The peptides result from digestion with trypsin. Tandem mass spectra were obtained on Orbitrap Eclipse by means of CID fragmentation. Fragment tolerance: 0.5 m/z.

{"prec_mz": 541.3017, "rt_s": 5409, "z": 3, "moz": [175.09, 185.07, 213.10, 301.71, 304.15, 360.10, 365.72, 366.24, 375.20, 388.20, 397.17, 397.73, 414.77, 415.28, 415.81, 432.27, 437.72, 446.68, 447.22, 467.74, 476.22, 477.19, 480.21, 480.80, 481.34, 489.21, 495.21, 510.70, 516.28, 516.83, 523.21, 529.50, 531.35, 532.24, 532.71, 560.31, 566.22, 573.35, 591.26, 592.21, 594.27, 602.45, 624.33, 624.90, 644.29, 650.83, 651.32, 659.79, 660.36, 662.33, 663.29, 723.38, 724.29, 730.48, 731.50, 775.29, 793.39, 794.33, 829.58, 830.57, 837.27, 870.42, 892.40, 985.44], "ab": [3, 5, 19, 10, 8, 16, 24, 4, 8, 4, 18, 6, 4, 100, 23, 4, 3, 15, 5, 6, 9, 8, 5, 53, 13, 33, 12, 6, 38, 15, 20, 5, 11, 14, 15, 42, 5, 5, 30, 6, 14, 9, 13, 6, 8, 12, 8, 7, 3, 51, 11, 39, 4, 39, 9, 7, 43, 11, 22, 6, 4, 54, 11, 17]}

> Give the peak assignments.
  175.09 y1+ +R
  304.15 y2+ +E
  375.20 y3+ +A
  476.22 y4+ +T
  591.26 y5+ +D
  662.33 y6+ +A
  793.39 y7+ +M
  397.17 y7++
  892.40 y8+ +V
  446.68 y8++
  510.70 y9++ +Q
  531.35 b2+ +[+304.2071]-LL
  602.45 b3+ +A
  301.71 b3++
  730.48 b4+ +Q
  365.72 b4++
  829.58 b5+ +V
  415.28 b5++
  480.80 b6++ +M
  516.28 b7++ +A
  624.33 b9++ +DT
  659.79 b10++ +A
  573.35 y5-H2O+
  644.29 y6-H2O+
  388.20 y7-H2O++
  437.72 y8-H2O++
  592.21 y5+ M+1
  663.29 y6+ M+1
  731.50 b4+ M+1
  794.33 y7+ M+1
  830.57 b5+ M+1

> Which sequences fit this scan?
[+304.2071]-LLAQVMADTAER
Posterior probability: 99%

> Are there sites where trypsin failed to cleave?
Count: 0.